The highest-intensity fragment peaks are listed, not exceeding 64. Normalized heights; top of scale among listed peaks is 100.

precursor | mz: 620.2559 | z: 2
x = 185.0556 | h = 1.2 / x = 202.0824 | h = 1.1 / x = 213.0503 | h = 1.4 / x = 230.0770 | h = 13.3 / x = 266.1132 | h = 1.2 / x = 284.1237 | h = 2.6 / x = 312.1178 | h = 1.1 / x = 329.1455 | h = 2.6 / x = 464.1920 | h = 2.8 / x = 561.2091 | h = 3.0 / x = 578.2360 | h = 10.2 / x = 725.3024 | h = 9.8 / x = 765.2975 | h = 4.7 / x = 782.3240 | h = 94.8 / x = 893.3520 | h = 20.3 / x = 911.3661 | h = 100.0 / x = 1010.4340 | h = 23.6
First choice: DNVEGFNC(+57.02)ER
Match probability: 99%
Close rivals: none in contention
Mods: carbamidomethylation on C8
Mass error: -1.1 ppm
Intensity explained: 98%
Cleavages seen: 6 of 9
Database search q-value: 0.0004
Species: Homo sapiens
Observed mass: 1238.497 Da
Residues the ladder does not order: D1-N2, C8-R10
Ion assignments:
x = 185.0556 | h = 1.2 | assignment = none / x = 202.0824 | h = 1.1 | assignment = a2 / x = 213.0503 | h = 1.4 | assignment = b2-17 / x = 230.0770 | h = 13.3 | assignment = b2 / x = 266.1132 | h = 1.2 | assignment = none / x = 284.1237 | h = 2.6 | assignment = none / x = 312.1178 | h = 1.1 | assignment = b3-17 / x = 329.1455 | h = 2.6 | assignment = b3 / x = 464.1920 | h = 2.8 | assignment = y3 / x = 561.2091 | h = 3.0 | assignment = y4-17 / x = 578.2360 | h = 10.2 | assignment = y4 / x = 725.3024 | h = 9.8 | assignment = y5 / x = 765.2975 | h = 4.7 | assignment = y6-17 / x = 782.3240 | h = 94.8 | assignment = y6 / x = 893.3520 | h = 20.3 | assignment = y7-18 / x = 911.3661 | h = 100.0 | assignment = y7 / x = 1010.4340 | h = 23.6 | assignment = y8

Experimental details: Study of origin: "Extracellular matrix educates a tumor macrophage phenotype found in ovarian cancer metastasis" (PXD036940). Sample: Homo sapiens. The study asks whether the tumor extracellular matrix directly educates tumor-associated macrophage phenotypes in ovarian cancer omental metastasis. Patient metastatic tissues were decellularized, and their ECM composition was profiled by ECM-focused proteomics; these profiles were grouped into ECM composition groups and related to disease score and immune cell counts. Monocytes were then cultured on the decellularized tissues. Sample details: clinical group: ovarian cancer metastasis; extract: ECM enrichment, urea solubilization, trypsin digest. The peptides come from proteins digested with trypsin. Instrument = Q Exactive.